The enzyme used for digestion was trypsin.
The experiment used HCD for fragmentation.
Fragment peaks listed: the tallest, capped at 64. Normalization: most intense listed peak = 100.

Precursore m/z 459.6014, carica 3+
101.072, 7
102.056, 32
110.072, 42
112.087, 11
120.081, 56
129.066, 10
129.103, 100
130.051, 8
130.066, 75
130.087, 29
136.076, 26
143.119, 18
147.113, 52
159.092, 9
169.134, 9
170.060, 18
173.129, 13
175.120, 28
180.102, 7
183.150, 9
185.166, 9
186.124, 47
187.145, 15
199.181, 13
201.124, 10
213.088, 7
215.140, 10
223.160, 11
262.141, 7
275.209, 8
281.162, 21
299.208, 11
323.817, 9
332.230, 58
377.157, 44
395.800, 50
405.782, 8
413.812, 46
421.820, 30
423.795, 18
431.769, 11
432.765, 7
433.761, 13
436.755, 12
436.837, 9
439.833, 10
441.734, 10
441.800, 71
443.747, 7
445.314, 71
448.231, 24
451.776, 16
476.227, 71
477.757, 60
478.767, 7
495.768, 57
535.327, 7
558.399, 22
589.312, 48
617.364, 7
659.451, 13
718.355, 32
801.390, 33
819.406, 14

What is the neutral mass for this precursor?
First m/z − 1.00728, then × 3: 1375.782 Da.

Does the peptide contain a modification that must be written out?
Yes, specifically cyclisation to pyroglutamate on the N-terminus.

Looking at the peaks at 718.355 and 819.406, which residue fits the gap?
The step is 101.051; threonine (T) has residue mass 101.048 and matches it.

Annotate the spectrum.
101.072 = imm. Q, 102.056 = imm. E, 110.072 = imm. H, 129.103 = y1-H2O, 130.087 = y1-NH3, 147.113 = y1, 223.160 = y4++, 275.209 = y2, 299.208 = IGK internal, 332.230 = y3, 377.157 = b3, 445.314 = y4, 448.231 = a4, 476.227 = b4, 558.399 = y5, 589.312 = b5, 659.451 = y6, 718.355 = b6, 801.390 = b7-H2O, 819.406 = b7

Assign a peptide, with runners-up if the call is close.
  (-17.03)-QQHVIETLIGKK [99%]

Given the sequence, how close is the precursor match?
By calculation the m/z is 459.6014, which means an error of 0.0 ppm.

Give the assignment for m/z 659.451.
The ion y6 gives the peak at m/z 659.451; it corresponds to the last 6 residues (TLIGKK), charge 1+.

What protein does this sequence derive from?
T-complex protein 1 subunit epsilon (CCT5, P48643), residues 503 to 514.